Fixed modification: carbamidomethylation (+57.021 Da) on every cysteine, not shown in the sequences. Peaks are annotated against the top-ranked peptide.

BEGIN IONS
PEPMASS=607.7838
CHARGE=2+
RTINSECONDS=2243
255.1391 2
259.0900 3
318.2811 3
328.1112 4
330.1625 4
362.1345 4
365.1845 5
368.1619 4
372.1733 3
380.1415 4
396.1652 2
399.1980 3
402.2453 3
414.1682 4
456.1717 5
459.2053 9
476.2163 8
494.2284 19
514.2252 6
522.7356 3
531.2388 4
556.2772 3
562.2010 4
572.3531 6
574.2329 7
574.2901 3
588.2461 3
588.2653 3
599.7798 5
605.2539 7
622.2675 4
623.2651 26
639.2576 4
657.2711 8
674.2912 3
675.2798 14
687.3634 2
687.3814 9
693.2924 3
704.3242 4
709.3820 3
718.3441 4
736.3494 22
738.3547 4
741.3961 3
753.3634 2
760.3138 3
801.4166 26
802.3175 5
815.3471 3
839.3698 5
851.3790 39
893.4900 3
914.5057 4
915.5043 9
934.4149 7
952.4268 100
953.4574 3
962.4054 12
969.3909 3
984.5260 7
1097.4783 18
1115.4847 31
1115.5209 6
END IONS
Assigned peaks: 365.18 y3, 494.23 y4, 623.27 y5, 736.35 y6, 851.38 y7, 952.43 y8, 1115.48 y9, 476.22 y4-H2O, 605.25 y5-H2O, 718.34 y6-H2O, 934.41 y8-H2O, 1097.48 y9-H2O, 574.29 b5-H2O, 259.09 EE internal, 330.16 TDI internal, 362.13 YTD-H2O internal, 372.17 IEE internal, 380.14 YTD internal, 459.21 TDIE internal
Candidate sequences:
#1 VYTDIEESMK, probability 0.99
Mods: none
Elemental formula: C52H83N11O20S
Theoretical neutral mass: 1213.5537 Da
Precursor error: -0.5 ppm
Bonds covered: 7 of 9
Protein: C3/C5 convertase (LOC113038496, A0A6P6IVN0)
Position in protein: 346-355
Residues the ladder does not order: S8-K10
Further peaks fit a co-eluting peptide: NNAINDGINLR/2 at m/z 607.32, with 402.25 y3, 572.35 y5, 687.38 y6, 801.42 y7, 914.51 y8

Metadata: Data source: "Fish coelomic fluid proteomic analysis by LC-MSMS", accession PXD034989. Proteins were digested with trypsin. Acquisition instrument: timsTOF Pro.